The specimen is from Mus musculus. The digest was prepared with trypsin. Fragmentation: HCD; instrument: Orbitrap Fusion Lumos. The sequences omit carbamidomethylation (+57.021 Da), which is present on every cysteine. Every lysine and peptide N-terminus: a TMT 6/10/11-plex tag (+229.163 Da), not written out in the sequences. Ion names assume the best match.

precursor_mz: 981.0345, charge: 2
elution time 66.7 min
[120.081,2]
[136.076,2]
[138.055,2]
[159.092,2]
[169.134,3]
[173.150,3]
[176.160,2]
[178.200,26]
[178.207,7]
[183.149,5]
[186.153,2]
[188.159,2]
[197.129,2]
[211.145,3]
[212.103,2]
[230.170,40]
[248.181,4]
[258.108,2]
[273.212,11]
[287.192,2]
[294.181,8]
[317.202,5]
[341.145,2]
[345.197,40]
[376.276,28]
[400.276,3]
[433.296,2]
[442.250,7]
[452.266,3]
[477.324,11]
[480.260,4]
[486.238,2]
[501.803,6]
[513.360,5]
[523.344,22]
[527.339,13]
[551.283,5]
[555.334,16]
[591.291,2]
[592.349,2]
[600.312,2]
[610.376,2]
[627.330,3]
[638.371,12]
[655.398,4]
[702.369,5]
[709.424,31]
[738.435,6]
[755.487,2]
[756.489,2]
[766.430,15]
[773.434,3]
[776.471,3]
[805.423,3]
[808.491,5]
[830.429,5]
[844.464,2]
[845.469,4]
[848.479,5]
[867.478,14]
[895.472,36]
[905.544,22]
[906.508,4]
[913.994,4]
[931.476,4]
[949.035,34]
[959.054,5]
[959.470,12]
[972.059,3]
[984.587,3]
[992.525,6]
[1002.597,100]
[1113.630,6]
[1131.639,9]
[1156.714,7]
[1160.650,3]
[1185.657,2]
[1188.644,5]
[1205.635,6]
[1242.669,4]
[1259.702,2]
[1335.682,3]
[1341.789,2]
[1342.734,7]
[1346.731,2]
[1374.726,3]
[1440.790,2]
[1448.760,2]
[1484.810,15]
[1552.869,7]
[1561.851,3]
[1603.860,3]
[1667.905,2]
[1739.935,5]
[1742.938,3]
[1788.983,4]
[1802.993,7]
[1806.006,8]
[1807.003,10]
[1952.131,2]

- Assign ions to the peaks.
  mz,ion
376.276,y1 +K
523.344,y2 +F
709.424,y3 +W
808.491,y4 +V
905.544,y5 +P
1002.597,y6 +P
501.803,y6++
1131.639,y7 +E
1259.702,y8 +Q
345.197,b1 +D
442.250,b2 +P
555.334,b3 +L
702.369,b4 +M[Oxidation]
830.429,b5 +Q
959.470,b6 +E
1113.630,y7-H2O
1242.669,y8-NH3
1342.734,y9-CH4SO
1552.869,y11-CH4SO
638.371,b4-CH4SO
766.430,b5-CH4SO
895.472,b6-CH4SO
992.525,b7-CH4SO
1188.644,b9-CH4SO
1374.726,b10-CH4SO
317.202,a1
527.339,a3
931.476,a6
949.035,prec-CH4SO++
169.134,int(PV-CO)
183.149,int(PL-CO)
197.129,int(PV)
211.145,int(PL)
258.108,int(QE)
294.181,int(PPV)
480.260,int(PPVW)
486.238,int(PLM[Oxidation]Q)
627.330,int(PPVWF)
120.081,immonium F
159.092,immonium W
230.170,tag ion

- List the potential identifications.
  1) DPLM[Oxidation]QEPPVWFK, confident

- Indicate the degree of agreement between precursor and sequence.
  Calculated m/z: 981.0340; error: +0.5 ppm.